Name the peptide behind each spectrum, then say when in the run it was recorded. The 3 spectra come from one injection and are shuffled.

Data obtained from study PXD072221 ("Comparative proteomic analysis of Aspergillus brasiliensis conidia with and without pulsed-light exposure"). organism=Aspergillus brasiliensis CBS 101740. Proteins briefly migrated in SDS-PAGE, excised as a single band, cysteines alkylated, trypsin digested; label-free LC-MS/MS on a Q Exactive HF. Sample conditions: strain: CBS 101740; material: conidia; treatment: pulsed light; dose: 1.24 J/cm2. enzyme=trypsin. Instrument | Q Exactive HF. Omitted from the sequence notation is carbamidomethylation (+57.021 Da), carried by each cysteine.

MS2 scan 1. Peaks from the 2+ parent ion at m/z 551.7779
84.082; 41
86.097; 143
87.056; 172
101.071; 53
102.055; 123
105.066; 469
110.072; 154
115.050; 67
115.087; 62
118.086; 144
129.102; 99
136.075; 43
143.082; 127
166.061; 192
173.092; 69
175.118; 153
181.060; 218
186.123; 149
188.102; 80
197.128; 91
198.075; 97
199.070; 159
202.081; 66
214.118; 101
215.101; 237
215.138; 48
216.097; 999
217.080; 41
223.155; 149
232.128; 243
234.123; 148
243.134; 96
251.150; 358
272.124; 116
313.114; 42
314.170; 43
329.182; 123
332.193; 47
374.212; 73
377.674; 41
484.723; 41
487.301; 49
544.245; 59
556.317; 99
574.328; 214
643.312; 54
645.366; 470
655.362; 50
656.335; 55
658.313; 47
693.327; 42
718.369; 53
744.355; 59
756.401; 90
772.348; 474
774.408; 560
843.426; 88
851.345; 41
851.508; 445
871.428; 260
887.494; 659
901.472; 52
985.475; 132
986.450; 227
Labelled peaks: 87.056 a2, 102.055 immonium E, 115.050 b2, 118.086 y1, 202.081 b3, 214.118 y2-H2O, 215.101 y2-NH3, 232.128 y2, 313.114 b4-H2O, 314.170 y3-NH3, 377.674 b8-H2O++, 484.723 b10-NH3++, 544.245 b6, 643.312 b7, 772.348 b8, 843.426 a9, 871.428 b9, 901.472 y8, 985.475 b10
Candidate: GGSEGRVEVNV
How sure: 0.99
Looks chimeric with: SQLEASIQAR (2+, m/z 551.80): 175.118 y1, 216.097 b2, 329.182 b3, 374.212 y3, 487.301 y4, 574.328 y5, 645.366 y6, 774.408 y7, 887.494 y8
Recorded at 24.8 min

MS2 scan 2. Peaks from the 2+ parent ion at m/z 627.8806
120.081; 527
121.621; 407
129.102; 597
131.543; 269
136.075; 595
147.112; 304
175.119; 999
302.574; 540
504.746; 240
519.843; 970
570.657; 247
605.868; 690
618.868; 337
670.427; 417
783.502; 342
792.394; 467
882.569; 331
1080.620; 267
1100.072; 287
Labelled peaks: 175.119 y1, 519.843 y9++, 618.868 precursor-H2O++, 670.427 y6, 783.502 y7, 882.569 y8, 1080.620 b10
Candidate: TDRVLPTLIAR
How sure: 0.99
Recorded at 41.2 min

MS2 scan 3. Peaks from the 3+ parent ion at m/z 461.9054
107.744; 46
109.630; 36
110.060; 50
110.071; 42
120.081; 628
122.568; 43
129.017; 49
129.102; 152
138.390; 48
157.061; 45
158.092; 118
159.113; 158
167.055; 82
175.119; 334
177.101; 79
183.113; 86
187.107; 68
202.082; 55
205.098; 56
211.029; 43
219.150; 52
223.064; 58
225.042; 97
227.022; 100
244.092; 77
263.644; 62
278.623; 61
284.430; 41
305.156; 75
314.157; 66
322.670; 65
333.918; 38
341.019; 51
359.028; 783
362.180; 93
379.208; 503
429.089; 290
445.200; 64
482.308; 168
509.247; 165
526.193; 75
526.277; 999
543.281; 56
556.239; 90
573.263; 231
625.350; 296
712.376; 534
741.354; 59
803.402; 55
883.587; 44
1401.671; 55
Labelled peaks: 120.081 immonium F, 158.092 y1-NH3, 159.113 int. VS-CO, 175.119 y1, 177.101 int. FG-CO, 187.107 int. VS, 202.082 b2, 205.098 int. FG, 244.092 int. DQ, 263.644 y4++, 278.623 b5-NH3++, 305.156 y2-NH3, 362.180 y3-NH3, 379.208 y3, 445.200 b4, 509.247 y4-NH3, 526.277 y4, 556.239 b5-NH3, 573.263 b5, 625.350 y5, 712.376 y6, 741.354 b7-H2O
Candidate: SNKDQVSVFGFR
How sure: 0.99
Recorded at 41.1 min